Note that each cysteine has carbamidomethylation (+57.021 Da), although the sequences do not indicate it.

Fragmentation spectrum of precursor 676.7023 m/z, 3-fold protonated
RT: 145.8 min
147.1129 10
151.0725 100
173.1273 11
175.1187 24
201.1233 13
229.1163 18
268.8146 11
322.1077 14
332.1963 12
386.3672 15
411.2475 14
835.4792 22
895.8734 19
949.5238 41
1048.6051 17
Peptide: IDFSSVFALVNPIVDHVR
Chance of being right: 90%
PTMs: none
Monoisotopic mass: 2027.0840 Da
Error: +0.5 ppm
From protein: Histidinol dehydrogenase, chloroplastic (LOC100802665, I1KRC8)
Protein positions: 23-40
Species: Glycine max
Residues whose order the peaks leave open: I1-D2, F3-L9, P12-D15, H16-V17
Labelled peaks:
175.1187 y1 +R
411.2475 y3 +HV
835.4792 y7
949.5238 y8 +N
1048.6051 y9 +V
229.1163 b2 +ID
201.1233 a2
332.1963 int. FAL

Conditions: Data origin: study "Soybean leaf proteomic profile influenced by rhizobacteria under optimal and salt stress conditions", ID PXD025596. The origin of the sample is Glycine max. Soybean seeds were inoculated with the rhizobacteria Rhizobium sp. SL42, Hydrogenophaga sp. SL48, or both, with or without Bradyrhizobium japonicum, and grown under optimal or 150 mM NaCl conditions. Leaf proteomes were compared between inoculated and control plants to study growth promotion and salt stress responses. The sample: material: leaf; setting: growth chamber, vermiculite; time: 28 days after planting. enzyme=trypsin. Instrument | Q Exactive HF.